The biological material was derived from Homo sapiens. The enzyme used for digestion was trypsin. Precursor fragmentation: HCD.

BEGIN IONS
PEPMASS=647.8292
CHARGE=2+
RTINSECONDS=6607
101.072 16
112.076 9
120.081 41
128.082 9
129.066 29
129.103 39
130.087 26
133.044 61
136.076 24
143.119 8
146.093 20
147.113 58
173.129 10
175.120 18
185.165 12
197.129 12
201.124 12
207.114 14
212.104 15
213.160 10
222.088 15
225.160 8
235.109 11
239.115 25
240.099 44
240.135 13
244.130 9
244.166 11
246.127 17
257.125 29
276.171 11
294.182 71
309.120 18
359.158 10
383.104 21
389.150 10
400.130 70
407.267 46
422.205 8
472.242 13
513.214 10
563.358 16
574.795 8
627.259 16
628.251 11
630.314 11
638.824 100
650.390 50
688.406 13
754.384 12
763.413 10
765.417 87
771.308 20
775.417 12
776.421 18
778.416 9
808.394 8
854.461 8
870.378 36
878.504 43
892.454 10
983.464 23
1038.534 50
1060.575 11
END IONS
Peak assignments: {"101.07": "a1", "120.08": "Imm-F", "129.10": "y1-H2O", "130.09": "y1-NH3", "133.04": "Imm-C(cam)", "147.11": "y1", "185.17": "int(VL-CO)", "213.16": "int(VL)", "239.12": "b2-H2O", "240.10": "b2-NH3", "244.13": "int(SGV)", "257.13": "b2", "276.17": "y2-H2O", "294.18": "y2", "359.16": "int(DSGV)", "389.15": "int(C(+57.02)LD)", "400.13": "b3-NH3", "407.27": "y3", "513.21": "b4-NH3", "563.36": "y5", "574.80": "y10-H2O²⁺", "627.26": "b5-H2O", "638.82": "prec-H2O²⁺", "650.39": "y6", "765.42": "y7", "771.31": "b7-H2O", "870.38": "b8-H2O", "878.50": "y8", "983.46": "b9-H2O", "1038.53": "y9"}
Rank 1: QQC(+57.02)LDSGVLFK [very strong]
Modified residues: carbamidomethylation on C3
Molecular formula: C56H91N15O18S
Theoretical neutral mass: 1293.6387 Da
Matched intensity: 70%
Bond coverage: 8 of 10
Species: Homo sapiens